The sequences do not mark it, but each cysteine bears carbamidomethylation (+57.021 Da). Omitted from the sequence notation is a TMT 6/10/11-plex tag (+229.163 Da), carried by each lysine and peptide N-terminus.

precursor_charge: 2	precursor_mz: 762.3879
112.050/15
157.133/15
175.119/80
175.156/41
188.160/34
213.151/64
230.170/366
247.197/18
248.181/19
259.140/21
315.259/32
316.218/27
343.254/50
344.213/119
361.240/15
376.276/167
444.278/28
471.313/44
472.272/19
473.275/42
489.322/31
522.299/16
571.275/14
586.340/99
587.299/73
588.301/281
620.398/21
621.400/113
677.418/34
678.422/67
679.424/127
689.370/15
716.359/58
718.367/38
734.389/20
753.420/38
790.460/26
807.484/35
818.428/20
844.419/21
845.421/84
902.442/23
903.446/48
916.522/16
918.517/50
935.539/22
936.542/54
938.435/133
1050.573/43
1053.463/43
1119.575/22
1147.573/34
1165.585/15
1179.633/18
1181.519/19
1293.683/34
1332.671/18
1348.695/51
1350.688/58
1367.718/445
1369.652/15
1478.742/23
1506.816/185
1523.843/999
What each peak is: {"230.170": "whole tag", "938.435": "y8", "586.340": "b3", "175.119": "y1", "343.254": "b1", "471.313": "b2", "1053.463": "y9", "315.259": "a1", "259.140": "y2-17", "1181.519": "y10"}
Match: LQN[+0.9840]NCTSSITR
Probability correct: 0.60
Lower-ranked matches: anything else (0.40)
Measured neutral mass: 1522.761 Da

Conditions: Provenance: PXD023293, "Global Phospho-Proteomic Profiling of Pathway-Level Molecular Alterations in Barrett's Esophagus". In terms of species, the sample is from Homo sapiens. Pilot study mapping proteome and phosphoproteome changes in Barrett's esophagus lesions versus paired adjacent normal squamous tissue and biopsies from non-Barrett's patients. Two cohorts of ten biopsies each (discovery, deeply fractionated; validation, shallow) were TMT-multiplexed, with phosphopeptide enrichment. Sample details: material: esophageal biopsy; multiplexed: Barrett's esophagus, paired adjacent normal and non-Barrett's control biopsies. The peptides result from digestion with trypsin. Data were collected on Q Exactive HF-X. These are deconvoluted peaks, so an ion of higher charge, the precursor included, can appear at its 1+ m/z.